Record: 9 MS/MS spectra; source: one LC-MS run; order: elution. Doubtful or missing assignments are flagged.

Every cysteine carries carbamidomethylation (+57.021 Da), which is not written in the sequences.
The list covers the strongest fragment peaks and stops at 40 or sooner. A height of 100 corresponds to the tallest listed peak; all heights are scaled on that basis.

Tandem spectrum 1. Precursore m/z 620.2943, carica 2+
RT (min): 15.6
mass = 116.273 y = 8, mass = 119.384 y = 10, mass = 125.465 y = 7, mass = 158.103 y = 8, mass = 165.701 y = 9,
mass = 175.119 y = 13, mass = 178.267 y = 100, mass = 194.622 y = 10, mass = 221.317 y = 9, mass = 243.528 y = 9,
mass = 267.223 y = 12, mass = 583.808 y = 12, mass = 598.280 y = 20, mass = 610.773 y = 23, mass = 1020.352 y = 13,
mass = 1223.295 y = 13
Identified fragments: -
Proposed peptide: unknown

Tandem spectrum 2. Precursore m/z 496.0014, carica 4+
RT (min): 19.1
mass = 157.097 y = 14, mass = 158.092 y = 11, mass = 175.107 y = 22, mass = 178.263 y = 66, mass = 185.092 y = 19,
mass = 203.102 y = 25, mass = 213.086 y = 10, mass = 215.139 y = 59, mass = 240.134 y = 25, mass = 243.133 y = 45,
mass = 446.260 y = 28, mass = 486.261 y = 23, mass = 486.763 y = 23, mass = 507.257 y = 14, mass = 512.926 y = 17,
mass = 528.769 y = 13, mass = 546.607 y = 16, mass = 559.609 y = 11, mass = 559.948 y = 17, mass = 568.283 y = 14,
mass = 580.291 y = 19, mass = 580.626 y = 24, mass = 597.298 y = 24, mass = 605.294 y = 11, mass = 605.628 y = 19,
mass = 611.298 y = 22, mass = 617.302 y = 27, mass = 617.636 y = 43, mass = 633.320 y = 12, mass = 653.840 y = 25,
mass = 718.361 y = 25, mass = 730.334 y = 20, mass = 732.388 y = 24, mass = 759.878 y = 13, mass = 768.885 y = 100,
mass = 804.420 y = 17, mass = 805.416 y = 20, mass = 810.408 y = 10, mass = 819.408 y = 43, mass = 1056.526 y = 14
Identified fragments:
- 175.107: y3^2 +TTK
- 446.260: y4 +P
- 1056.526: y9
- 528.769: y9^2
- 597.298: y10^2 +H
- 653.840: y11^2 +I
- 718.361: y12^2 +E
- 768.885: y13^2 +T
- 512.926: y13^3
- 819.408: y14^2 +T
- 546.607: y14^3
- 580.291: y15^3 +T
- 243.133: b2 +IE
- 759.878: y13-H2O^2
- 810.408: y14-H2O^2
- 215.139: a2
- 185.092: internal-TT-H2O
- 203.102: internal-TT
- 580.626: y15^3 iso1
Proposed peptide: IETTTEIHSEKEHPTTK 99%
Elemental formula: C84H137N23O32 | Precursor mass error: -1.8 ppm | Cleavages seen: 9 of 16

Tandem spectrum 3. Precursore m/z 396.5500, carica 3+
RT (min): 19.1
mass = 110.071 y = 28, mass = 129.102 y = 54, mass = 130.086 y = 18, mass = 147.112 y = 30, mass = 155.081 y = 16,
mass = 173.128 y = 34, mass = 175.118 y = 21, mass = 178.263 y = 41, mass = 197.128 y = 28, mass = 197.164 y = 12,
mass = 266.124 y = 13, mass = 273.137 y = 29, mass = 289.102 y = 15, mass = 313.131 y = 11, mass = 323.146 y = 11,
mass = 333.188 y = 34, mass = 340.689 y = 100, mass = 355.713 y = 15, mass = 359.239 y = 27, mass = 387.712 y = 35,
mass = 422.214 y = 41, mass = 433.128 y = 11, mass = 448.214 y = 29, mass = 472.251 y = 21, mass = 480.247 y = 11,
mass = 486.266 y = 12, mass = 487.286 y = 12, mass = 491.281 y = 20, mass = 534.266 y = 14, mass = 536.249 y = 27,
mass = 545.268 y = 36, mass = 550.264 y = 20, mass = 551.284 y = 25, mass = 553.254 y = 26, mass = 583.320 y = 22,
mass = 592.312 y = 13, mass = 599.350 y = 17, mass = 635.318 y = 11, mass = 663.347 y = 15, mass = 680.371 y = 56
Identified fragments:
- 175.118: y1 +R
- 333.188: y3 +TG
- 448.214: y4 +D
- 545.268: y5 +P
- 273.137: y5^2
Proposed peptide: KVTVTNPDTGR 90%
Elemental formula: C49H86N16O18 | Precursor mass error: -2.0 ppm | Cleavages seen: 4 of 10

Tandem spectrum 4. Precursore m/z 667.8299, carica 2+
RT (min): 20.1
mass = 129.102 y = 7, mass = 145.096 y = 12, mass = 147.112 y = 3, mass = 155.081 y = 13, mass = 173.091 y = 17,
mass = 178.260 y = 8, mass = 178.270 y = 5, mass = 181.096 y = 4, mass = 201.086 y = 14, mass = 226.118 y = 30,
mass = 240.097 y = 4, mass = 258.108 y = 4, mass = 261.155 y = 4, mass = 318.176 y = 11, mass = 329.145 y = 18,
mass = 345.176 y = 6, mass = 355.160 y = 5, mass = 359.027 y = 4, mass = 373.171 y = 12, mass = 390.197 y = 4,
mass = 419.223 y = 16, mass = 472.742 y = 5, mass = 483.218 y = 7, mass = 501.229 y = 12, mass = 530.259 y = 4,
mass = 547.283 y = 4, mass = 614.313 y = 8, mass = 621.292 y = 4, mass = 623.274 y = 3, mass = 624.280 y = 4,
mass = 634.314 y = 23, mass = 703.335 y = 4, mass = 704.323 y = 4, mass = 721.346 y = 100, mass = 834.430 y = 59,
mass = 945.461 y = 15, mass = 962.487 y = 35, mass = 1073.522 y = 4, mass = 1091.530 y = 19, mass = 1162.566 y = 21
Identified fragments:
- 147.112: y1 +K
- 261.155: y2 +N
- 318.176: y3 +G
- 419.223: y4 +T
- 547.283: y5 +Q
- 634.314: y6 +S
- 721.346: y7 +S
- 834.430: y8 +I
- 962.487: y9 +Q
- 1091.530: y10 +E
- 1162.566: y11 +A
- 173.091: b2 +AT
- 373.171: b4 +AE
- 501.229: b5 +Q
- 614.313: b6 +I
- 129.102: y1-H2O
- 530.259: y5-NH3
- 703.335: y7-H2O
- 704.323: y7-NH3
- 945.461: y9-NH3
- 472.742: y9-H2O^2
- 1073.522: y10-H2O
- 155.081: b2-H2O
- 226.118: b3-H2O
- 355.160: b4-H2O
- 483.218: b5-H2O
- 145.096: a2
- 345.176: a4
- 201.086: internal-AE
- 240.097: internal-EQ-H2O
- 258.108: internal-EQ
- 329.145: internal-AEQ
Proposed peptide: ATAEQISSQTGNK 99%
Elemental formula: C53H91N17O23 | Precursor mass error: -1.6 ppm | Cleavages seen: 11 of 12

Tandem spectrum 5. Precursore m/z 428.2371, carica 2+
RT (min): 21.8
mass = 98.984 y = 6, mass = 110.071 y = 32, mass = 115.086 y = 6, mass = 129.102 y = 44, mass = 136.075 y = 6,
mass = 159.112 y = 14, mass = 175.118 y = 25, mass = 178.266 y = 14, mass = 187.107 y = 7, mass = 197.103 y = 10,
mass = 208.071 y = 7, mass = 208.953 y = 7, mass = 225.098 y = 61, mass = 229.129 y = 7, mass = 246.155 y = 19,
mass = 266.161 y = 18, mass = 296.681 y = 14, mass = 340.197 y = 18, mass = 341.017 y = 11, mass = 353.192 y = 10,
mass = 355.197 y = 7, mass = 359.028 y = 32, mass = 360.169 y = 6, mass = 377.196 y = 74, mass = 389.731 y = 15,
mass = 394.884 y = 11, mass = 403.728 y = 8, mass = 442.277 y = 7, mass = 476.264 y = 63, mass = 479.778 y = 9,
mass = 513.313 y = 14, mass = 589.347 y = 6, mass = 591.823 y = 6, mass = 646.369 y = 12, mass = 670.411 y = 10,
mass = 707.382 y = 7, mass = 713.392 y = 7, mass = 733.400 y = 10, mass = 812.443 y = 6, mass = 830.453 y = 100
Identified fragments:
- 175.118: y1 +R
- 442.277: y4 +AVP
- 513.313: y5 +A
- 713.392: y7 +AE
- 115.086: a2
Proposed peptide: AAAEAAVPR 90%
Elemental formula: C36H62N12O12 | Precursor mass error: -1.6 ppm | Cleavages seen: 4 of 8
Probably co-isolated: VSHKPSGLVMAR/3 at m/z 427.91, with b2 187.107, y2 246.155, y3 377.196, y4 476.264, y5 589.347, y6 646.369, y7 733.400, y8 830.453

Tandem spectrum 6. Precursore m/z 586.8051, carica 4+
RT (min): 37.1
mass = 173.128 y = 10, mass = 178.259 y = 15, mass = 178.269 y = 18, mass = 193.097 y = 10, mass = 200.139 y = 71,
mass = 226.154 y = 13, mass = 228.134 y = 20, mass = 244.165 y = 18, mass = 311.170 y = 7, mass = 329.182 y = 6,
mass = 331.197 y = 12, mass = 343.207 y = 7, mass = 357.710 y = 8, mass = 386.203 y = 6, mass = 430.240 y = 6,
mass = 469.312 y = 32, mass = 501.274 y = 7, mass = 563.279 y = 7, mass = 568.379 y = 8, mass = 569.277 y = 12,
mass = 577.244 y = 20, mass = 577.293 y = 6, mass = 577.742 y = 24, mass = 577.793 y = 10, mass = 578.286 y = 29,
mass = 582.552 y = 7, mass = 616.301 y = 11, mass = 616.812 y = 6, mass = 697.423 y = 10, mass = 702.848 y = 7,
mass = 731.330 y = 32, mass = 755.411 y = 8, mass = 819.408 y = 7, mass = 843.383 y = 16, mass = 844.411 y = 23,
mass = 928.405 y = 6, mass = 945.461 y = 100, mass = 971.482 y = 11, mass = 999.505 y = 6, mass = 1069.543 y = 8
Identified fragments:
- 244.165: y2 +PK
- 469.312: y4 +PK
- 568.379: y5 +V
- 697.423: y6 +E
- 1069.543: y9 +EDQ
- 616.812: y10^2 +Y
- 999.505: b8
- 702.848: b11^2 +LYE
- 226.154: y2-H2O
- 582.552: p-NH3^4
Proposed peptide: KKNEELEQLYEDQEVPKPK 90%
Elemental formula: C103H166N26O36 | Precursor mass error: -1.9 ppm | Cleavages seen: 8 of 18
Probably co-isolated: NITLDDASAPR/2 at m/z 586.80, with b2 228.134, b3 329.182, y3 343.207, y4 430.240, y5 501.274, y6 616.301, y7 731.330, y8 844.411, y9 945.461

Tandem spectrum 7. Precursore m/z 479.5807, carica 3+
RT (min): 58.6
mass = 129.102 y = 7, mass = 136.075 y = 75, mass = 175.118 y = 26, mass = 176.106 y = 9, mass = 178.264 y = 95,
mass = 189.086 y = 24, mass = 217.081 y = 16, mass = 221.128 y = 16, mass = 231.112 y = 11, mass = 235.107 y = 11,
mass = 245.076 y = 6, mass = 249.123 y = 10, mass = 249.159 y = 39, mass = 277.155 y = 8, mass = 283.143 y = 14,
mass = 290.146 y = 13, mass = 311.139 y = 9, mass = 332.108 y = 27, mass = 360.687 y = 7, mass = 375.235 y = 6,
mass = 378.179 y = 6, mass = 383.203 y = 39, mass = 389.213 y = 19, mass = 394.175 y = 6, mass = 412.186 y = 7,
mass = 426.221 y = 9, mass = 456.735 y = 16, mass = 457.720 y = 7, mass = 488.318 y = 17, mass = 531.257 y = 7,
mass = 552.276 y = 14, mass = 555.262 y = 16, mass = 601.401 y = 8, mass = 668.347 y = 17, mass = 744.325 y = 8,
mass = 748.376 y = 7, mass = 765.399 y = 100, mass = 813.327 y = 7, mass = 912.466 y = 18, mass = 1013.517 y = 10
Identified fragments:
- 175.118: y1 +R
- 426.221: y3 +NH
- 555.262: y4 +E
- 668.347: y5 +L
- 765.399: y6 +P
- 383.203: y6^2
- 912.466: y7 +F
- 456.735: y7^2
- 1013.517: y8 +T
- 277.155: b2 +IY
- 748.376: y6-NH3
- 249.159: a2
- 221.128: internal-FT-CO
- 231.112: internal-FT-H2O
- 249.123: internal-FT
- 283.143: internal-YF-CO
- 311.139: internal-YF
- 394.175: internal-YFT-H2O
- 412.186: internal-YFT
- 136.075: Imm-Y
Proposed peptide: IYFTFPLENHR 99%
Elemental formula: C69H97N17O17 | Precursor mass error: -3.2 ppm | Cleavages seen: 8 of 10

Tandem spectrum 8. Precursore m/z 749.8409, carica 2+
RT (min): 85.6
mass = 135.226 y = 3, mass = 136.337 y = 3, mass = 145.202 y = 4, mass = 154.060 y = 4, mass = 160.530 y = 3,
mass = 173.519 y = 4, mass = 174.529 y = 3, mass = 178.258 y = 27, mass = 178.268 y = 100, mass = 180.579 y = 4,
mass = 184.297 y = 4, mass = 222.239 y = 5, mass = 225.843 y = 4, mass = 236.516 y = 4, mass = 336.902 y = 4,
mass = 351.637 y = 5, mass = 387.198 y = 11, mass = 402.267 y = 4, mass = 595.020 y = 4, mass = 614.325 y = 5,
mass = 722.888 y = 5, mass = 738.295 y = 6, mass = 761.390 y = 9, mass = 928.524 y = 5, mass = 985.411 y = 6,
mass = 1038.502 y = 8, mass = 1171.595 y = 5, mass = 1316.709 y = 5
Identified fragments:
- 387.198: y3 +PDR
- 614.325: y5 +QV
- 761.390: y6 +F
- 1038.502: y8 +NY
- 738.295: b6
Proposed peptide: [Gln->pyro-Glu]-QAMFNYFQVPDR 90%
Elemental formula: C69H95N17O19S | Precursor mass error: -2.6 ppm | Cleavages seen: 4 of 11

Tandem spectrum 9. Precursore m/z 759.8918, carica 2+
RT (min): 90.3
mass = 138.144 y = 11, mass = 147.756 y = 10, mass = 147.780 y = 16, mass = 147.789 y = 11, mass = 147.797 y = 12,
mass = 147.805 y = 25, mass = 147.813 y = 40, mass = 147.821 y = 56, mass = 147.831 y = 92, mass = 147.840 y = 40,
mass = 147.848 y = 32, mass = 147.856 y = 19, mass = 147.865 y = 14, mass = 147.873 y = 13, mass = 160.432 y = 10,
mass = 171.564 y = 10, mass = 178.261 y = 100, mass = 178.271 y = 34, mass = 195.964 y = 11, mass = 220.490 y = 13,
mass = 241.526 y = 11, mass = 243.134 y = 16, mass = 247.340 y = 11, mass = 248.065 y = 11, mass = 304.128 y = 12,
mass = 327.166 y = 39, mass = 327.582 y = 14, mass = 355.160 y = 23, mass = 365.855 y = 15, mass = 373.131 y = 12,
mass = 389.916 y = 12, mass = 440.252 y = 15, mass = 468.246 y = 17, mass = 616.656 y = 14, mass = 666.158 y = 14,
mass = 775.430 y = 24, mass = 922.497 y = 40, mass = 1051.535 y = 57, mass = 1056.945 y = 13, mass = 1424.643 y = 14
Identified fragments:
- 775.430: y7
- 922.497: y8 +F
- 1051.535: y9 +E
- 355.160: b4
- 468.246: b5 +I
- 327.166: a4
- 440.252: a5
Proposed peptide: [Gln->pyro-Glu]-QGSVIEFSTILEGR 90%
Elemental formula: C67H107N17O23 | Precursor mass error: -2.3 ppm | Cleavages seen: 4 of 13

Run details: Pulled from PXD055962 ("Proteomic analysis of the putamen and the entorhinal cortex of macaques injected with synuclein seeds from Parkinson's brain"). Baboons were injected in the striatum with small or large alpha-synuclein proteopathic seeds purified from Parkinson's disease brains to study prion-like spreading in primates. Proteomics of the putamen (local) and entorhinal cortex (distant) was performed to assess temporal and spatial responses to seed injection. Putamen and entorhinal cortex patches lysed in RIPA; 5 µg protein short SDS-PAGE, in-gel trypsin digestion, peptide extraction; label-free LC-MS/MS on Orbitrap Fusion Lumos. Conditions of this sample: organism: Papio (baboon). The peptides result from digestion with trypsin. The instrument in this experiment was Orbitrap Fusion Lumos; ions were fragmented by HCD.